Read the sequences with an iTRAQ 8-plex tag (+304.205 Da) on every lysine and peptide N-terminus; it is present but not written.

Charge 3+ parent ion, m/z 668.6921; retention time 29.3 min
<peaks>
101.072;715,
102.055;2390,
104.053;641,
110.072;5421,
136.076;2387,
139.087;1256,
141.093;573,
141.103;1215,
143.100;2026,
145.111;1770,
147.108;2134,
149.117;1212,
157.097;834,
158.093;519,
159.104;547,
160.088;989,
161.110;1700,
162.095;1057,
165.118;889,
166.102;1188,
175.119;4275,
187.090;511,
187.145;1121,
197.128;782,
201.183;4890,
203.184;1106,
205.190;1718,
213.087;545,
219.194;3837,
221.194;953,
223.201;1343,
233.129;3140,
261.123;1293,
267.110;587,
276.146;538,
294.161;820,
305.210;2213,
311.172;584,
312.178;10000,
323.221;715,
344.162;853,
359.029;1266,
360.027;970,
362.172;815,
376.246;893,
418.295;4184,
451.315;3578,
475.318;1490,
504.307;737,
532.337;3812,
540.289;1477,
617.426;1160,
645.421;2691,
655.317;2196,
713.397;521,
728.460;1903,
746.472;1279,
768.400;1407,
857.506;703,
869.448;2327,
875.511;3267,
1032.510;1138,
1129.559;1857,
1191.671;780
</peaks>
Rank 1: LGGLTEPYTIDIDHR
Probability correct: 99%
Other contenders: none
Mods: only the fixed ones; Elemental formula: C82[13C]7H142N23[15N]O28; Precursor mass error: -4.3 ppm; Backbone bonds with an ion: 13 of 14; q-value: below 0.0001; Source protein: Contactin associated protein 2b (A0A3Q1FR60); Neutral mass: 2003.054 Da
Matched peaks:
102.055 → imm. E
110.072 → imm. H
136.076 → imm. Y
158.093 → y1-NH3
175.119 → y1
233.129 → int. PY-CO
261.123 → int. PY
305.210 → whole tag
312.178 → y2
344.162 → int. PYT-H2O
362.172 → int. PYT
418.295 → b1
475.318 → b2
532.337 → b3
540.289 → y4
617.426 → a4
645.421 → b4
655.317 → y5
728.460 → b5-H2O
746.472 → b5
768.400 → y6
857.506 → b6-H2O
869.448 → y7
875.511 → b6
1032.510 → y8
1129.559 → y9

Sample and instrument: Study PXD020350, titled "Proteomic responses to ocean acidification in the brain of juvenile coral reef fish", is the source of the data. The sample is from Acanthochromis polyacanthus. Sample details: material: whole brain; time: juvenile, 5 weeks old; extract: protein, tryptic peptides, SCX fractionated; mixed channels: control and elevated CO2 (short-term, long-term, inter-generational) for sensitive and tolerant parental phenotypes. The proteins had been digested by trypsin. The instrument in this experiment was Q Exactive HF.